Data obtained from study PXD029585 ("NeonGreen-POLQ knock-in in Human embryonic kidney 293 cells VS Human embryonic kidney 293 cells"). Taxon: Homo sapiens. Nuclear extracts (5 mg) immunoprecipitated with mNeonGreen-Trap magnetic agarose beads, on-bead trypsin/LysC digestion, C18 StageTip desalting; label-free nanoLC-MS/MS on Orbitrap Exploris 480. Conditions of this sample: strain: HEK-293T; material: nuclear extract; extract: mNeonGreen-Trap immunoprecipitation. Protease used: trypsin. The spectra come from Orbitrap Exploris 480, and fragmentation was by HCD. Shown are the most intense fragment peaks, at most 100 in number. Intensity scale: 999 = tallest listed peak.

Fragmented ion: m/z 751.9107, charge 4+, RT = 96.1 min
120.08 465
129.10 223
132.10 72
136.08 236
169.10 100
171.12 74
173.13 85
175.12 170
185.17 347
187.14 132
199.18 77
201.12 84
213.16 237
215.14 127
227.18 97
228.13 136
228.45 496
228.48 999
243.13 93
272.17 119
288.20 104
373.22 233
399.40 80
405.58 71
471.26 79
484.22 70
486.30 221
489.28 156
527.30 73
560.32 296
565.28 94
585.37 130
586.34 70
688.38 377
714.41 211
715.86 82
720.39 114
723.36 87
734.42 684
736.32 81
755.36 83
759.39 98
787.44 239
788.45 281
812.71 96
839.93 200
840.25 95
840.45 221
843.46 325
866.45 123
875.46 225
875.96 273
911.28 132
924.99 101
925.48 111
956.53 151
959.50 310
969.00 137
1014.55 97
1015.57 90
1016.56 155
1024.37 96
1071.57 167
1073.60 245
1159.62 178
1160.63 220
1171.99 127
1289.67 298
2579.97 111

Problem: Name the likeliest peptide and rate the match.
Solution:
1. KVLETPQEIHTVSSEAVSLLEEVITPR | firm

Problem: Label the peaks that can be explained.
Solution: y1 = 175.12 | y2 = 272.17 | y3 = 373.22 | y4 = 486.30 | y5 = 585.37 | b12(2+) = 688.38 | y6 = 714.41 | b15(2+) = 839.93 | b23(3+) = 840.45 | y7 = 843.46 | b16-H2O(2+) = 866.45 | b16(2+) = 875.46 | b16(2+)+i = 875.96 | b17(2+) = 924.99 | b8 = 925.48 | y8 = 956.53 | y26(3+) = 959.50 | y21-NH3(2+) = 1160.63